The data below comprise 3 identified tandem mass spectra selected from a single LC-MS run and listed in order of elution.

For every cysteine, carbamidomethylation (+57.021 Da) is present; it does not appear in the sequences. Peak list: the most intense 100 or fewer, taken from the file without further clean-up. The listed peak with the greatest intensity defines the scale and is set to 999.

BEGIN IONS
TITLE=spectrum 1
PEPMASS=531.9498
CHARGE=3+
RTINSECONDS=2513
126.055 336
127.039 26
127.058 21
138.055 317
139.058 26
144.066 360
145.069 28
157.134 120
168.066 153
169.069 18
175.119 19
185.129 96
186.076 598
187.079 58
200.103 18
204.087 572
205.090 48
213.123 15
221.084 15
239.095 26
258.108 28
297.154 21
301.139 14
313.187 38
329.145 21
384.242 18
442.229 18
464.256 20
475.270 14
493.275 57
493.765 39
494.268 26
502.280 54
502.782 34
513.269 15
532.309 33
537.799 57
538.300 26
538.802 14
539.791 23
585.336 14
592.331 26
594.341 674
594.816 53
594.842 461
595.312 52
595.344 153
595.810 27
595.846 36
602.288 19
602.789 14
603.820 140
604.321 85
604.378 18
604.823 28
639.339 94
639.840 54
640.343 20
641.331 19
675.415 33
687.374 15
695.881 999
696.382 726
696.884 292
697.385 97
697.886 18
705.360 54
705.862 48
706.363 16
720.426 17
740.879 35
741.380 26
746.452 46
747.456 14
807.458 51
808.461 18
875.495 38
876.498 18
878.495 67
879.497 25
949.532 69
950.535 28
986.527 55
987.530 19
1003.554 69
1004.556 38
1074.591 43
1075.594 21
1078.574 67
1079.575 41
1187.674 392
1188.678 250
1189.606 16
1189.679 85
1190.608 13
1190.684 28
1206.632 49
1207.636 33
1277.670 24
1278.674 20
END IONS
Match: LAQEAASKLTR with O-linked sugar of composition HexNAc2 (+406.159 Da) (unlocalised)
Probability correct: 0.90
What each peak is: y1+ 175.119; y5+ 604.378; y6+ 675.415; y7+ 746.452; y8+ 875.495; y9+ 1003.554; y9++ 502.280; y10+ 1074.591; y10++ 537.799; b2+ 185.129; b3+ 313.187; b4+ 442.229; b5+ 513.269; y9-NH3+ 986.527; y9-H2O++ 493.275; y9-NH3++ 493.765; a2+ 157.134; HexNAc fragment 138.055; HexNAc fragment 144.066; HexNAc-2H2O 168.066; HexNAc-H2O 186.076; HexNAc 204.087; Y1+++ 464.256; Y0++ 594.341; Y1++ 695.881; Y0+ 1187.674; internal AQ 200.103; internal QE 258.108; internal AQE 329.145; HexNAc fragment iso1 139.058; HexNAc fragment iso1 145.069; HexNAc-2H2O iso1 169.069; HexNAc-H2O iso1 187.079; HexNAc iso1 205.090; y9-NH3++ iso1 494.268; y9++ iso1 502.782; y10++ iso1 538.300; y10++ iso2 538.802; Y0++ iso1 594.842; Y0++ iso2 595.344; Y0++ iso3 595.846; Y1++ iso1 696.382; Y1++ iso2 696.884; Y1++ iso3 697.385; y7+ iso1 747.456; y8+ iso1 876.498; y9-NH3+ iso1 987.530; y9+ iso1 1004.556; y10+ iso1 1075.594; Y0+ iso1 1188.678; Y0+ iso2 1189.679; Y0+ iso3 1190.684

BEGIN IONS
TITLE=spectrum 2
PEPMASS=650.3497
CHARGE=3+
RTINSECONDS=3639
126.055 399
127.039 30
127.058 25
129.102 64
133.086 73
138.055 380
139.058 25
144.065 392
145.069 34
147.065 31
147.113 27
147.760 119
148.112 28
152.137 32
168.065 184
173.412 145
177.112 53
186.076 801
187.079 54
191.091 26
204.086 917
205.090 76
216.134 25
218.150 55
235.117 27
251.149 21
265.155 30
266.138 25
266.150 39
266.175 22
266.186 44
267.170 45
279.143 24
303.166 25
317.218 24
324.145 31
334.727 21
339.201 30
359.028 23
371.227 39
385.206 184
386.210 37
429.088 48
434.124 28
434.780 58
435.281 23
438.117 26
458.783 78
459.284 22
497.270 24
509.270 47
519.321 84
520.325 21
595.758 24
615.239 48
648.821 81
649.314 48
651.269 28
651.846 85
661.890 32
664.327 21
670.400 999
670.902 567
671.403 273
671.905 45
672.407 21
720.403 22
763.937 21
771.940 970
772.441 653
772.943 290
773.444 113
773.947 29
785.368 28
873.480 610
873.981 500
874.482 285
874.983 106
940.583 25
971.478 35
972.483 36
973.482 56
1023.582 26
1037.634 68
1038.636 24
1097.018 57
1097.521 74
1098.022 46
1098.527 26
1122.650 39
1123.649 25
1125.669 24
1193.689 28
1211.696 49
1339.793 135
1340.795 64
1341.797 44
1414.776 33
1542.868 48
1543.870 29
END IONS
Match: KSSPPALSAALVAK with O-linked sugar of composition HexNAc3 (+609.238 Da) (unlocalised)
Probability correct: 0.90
What each peak is: y1+ 147.113; y2+ 218.150; y3+ 317.218; y10+ 940.583; y11+ 1037.634; y11++ 519.321; y13+ 1211.696; b2+ 216.134; b3+ 303.166; b5+ 497.270; b11+ 1023.582; b12+ 1122.650; b13+ 1193.689; y1-H2O+ 129.102; HexNAc fragment 138.055; HexNAc fragment 144.065; HexNAc-2H2O 168.065; HexNAc-H2O 186.076; HexNAc 204.086; Y0++ 670.400; Y1++ 771.940; Y0+ 1339.793; Y1+ 1542.868; internal PPA 266.150; HexNAc fragment iso1 139.058; HexNAc fragment iso1 145.069; HexNAc-H2O iso1 187.079; HexNAc iso1 205.090; Y0++ iso1 670.902; Y0++ iso2 671.403; Y0++ iso3 671.905; Y1++ iso1 772.441; Y1++ iso2 772.943; Y1++ iso3 773.444; y11+ iso1 1038.636; b12+ iso1 1123.649; Y0+ iso1 1340.795; Y0+ iso2 1341.797; Y1+ iso1 1543.870

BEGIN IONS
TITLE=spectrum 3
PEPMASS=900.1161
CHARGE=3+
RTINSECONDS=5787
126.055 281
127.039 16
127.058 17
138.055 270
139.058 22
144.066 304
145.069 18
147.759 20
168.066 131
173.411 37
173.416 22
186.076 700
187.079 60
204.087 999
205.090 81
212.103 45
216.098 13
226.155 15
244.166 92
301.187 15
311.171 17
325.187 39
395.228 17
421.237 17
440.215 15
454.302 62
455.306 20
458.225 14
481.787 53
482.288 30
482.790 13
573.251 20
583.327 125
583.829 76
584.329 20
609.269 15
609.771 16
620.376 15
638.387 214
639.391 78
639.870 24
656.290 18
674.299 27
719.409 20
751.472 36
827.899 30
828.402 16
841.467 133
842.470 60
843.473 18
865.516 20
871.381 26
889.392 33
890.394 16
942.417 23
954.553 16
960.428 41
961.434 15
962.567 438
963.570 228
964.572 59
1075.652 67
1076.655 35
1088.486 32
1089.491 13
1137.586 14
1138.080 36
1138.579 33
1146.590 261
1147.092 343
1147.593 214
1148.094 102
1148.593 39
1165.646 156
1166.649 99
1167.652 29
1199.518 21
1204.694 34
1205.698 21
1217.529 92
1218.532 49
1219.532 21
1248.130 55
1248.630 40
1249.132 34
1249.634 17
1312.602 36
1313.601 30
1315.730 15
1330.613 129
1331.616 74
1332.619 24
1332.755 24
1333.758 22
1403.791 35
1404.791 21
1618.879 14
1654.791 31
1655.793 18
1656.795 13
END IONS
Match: AGSIEDTSQAQELPNLPSPLPK with O-linked sugar of composition HexNAc2 (+406.159 Da) (unlocalised)
Probability correct: 0.90
What each peak is: y2+ 244.166; y4+ 454.302; y6+ 638.387; y7+ 751.472; y8+ 865.516; y9+ 962.567; y9++ 481.787; y10+ 1075.652; y11+ 1204.694; y12+ 1332.755; y13+ 1403.791; y15+ 1618.879; b3+ 216.098; b5+ 458.225; b6+ 573.251; b7+ 674.299; b9+ 889.392; b10+ 960.428; b11+ 1088.486; b12+ 1217.529; b13+ 1330.613; b16+ 1654.791; y2-H2O+ 226.155; y6-H2O+ 620.376; y12-NH3+ 1315.730; b4-H2O+ 311.171; b5-H2O+ 440.215; b7-H2O+ 656.290; b9-H2O+ 871.381; b10-H2O+ 942.417; b12-H2O+ 1199.518; b13-H2O+ 1312.602; HexNAc fragment 138.055; HexNAc fragment 144.066; HexNAc-2H2O 168.066; HexNAc-H2O 186.076; HexNAc 204.087; Y0++ 1146.590; Y1++ 1248.130; internal PN 212.103; internal LPN 325.187; internal LPSP 395.228; HexNAc fragment iso1 139.058; HexNAc fragment iso1 145.069; HexNAc-H2O iso1 187.079; HexNAc iso1 205.090; y4+ iso1 455.306; y9++ iso1 482.288; y9++ iso2 482.790; y6+ iso1 639.391; b9+ iso1 890.394; b10+ iso1 961.434; y9+ iso1 963.570; y9+ iso2 964.572; y10+ iso1 1076.655; b11+ iso1 1089.491; Y0++ iso1 1147.092; Y0++ iso2 1147.593; Y0++ iso3 1148.094; y11+ iso1 1205.698; b12+ iso1 1218.532; b12+ iso2 1219.532; Y1++ iso1 1248.630; Y1++ iso2 1249.132; Y1++ iso3 1249.634; b13-H2O+ iso1 1313.601; b13+ iso1 1331.616; b13+ iso2 1332.619; y12+ iso1 1333.758; y13+ iso1 1404.791; b16+ iso1 1655.793; b16+ iso2 1656.795

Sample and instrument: The sample is from Homo sapiens. The study probes the ovarian cancer O-glycoproteome for Tn-carrying glycopeptides that bind the dendritic cell lectin MGL, using lectin weak affinity chromatography with MGL or VVA on glycoengineered ovarian cancer cells (COSMC knockout SimpleCells) and tumor tissues. These runs are VVA-enriched glycopeptides from total cell lysate or secretome of two ovarian cancer cell lines. Sample details: strain: OVCAR-3; material: secretome (conditioned culture medium); genotype: COSMC knockout (SimpleCell); medium: RPMI 1640 with 10% fetal calf serum; health: ovarian cancer; extract: VVA lectin weak affinity chromatography Tn-glycopeptide enrichment. Proteins were cut into peptides with trypsin. Measured on Orbitrap Fusion (HCD).